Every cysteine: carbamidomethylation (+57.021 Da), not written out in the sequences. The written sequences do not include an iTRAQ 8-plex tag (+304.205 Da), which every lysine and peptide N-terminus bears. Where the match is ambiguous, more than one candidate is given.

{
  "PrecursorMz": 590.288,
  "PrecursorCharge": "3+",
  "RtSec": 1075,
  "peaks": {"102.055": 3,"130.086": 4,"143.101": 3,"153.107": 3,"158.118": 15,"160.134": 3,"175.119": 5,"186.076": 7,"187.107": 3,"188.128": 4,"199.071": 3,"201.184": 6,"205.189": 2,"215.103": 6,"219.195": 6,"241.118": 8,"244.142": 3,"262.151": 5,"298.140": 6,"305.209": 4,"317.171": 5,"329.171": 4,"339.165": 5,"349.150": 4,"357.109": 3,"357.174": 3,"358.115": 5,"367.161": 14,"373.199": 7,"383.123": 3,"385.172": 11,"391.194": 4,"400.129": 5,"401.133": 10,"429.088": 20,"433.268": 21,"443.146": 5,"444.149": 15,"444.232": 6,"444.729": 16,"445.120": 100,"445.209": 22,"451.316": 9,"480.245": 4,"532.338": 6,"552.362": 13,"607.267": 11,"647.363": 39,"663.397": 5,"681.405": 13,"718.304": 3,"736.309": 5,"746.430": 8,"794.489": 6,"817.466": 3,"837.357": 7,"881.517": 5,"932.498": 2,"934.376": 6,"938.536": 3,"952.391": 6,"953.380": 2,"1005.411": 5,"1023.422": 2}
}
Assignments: 175.119 = y1 | 262.151 = y2 | 391.194 = y3 | 607.267 = y5 | 736.309 = y6 | 837.357 = y7 | 952.391 = y8 | 1023.422 = y9 | 433.268 = b1 | 532.338 = b2 | 647.363 = b3 | 746.430 = b4 | 817.466 = b5 | 932.498 = b6 | 244.142 = y2-H2O | 718.304 = y6-H2O | 934.376 = y8-H2O | 1005.411 = y9-H2O | 102.055 = imm E | 305.209 = cleaved tag | 953.380 = y8 M+1
What it could be:
1. QVDVADTESEESR - 99%
Chemical formula: C64[13C]7H117N20[15N]O31; Calculated monoisotopic mass: 1767.8430 Da; Matched intensity: 28%; Bonds covered: 11 of 12; Neutral mass: 1767.842 Da; Order not fixed by the main ion series: S9-E10

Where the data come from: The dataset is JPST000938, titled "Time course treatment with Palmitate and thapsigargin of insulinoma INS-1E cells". Origin (species): Rattus rattus. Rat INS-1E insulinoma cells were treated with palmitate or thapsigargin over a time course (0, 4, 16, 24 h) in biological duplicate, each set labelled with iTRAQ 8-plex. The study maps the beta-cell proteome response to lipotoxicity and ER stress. The sample: material: INS-1E insulinoma cells; strain: INS-1E. Enzyme used for proteolysis: trypsin. Spectra from LTQ Orbitrap Velos, fragmentation method HCD.